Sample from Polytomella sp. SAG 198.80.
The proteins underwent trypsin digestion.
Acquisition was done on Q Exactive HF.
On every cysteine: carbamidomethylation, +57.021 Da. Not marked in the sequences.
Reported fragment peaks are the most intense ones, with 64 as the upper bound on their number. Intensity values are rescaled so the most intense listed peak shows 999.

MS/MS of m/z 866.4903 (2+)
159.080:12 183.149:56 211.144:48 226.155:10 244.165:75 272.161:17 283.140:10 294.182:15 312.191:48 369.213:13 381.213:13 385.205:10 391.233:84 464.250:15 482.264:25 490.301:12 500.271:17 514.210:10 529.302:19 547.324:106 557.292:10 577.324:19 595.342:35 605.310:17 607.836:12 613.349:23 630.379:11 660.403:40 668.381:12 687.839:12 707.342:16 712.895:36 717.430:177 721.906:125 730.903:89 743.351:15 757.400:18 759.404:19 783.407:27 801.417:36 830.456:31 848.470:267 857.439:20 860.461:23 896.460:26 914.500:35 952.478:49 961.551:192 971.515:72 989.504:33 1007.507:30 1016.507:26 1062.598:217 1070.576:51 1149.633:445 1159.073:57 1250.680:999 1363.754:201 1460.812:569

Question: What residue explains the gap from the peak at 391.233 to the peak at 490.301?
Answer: The spacing comes out at 99.068. That corresponds to valine (V), residue mass 99.068.

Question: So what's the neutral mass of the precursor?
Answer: With 1.00728 as the proton mass, (m/z − 1.00728) × 2 = 1730.966 Da.

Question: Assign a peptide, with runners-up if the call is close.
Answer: TGIPLTSTLMGIGVFPK (prob. 0.99)

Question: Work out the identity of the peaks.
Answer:
183.149  internal IP-CO
211.144  internal IP
226.155  y2-H2O
244.165  y2
272.161  b3
294.182  internal PLT-H2O
312.191  internal PLT
369.213  b4
391.233  y3
490.301  y4
500.271  internal PLTST
547.324  y5
660.403  y6
717.430  y7
721.906  y14-H2O++
730.903  y14++
848.470  y8
961.551  y9
1062.598  y10
1149.633  y11
1250.680  y12
1363.754  y13
1460.812  y14

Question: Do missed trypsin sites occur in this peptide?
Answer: No missed cleavages.

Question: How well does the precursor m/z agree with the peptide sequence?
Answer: The theoretical value, m/z 866.4893, yields a relative error of +1.1 ppm.

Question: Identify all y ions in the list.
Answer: y2, y3, y4, y5, y6, y7, y8, y9, y10, y11, y12, y13 and y14.

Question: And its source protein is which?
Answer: Acetolactate synthase (PPAR00522_LOCUS22260, A0A7S0YXN6, Polytomella parva), residues 314 to 330.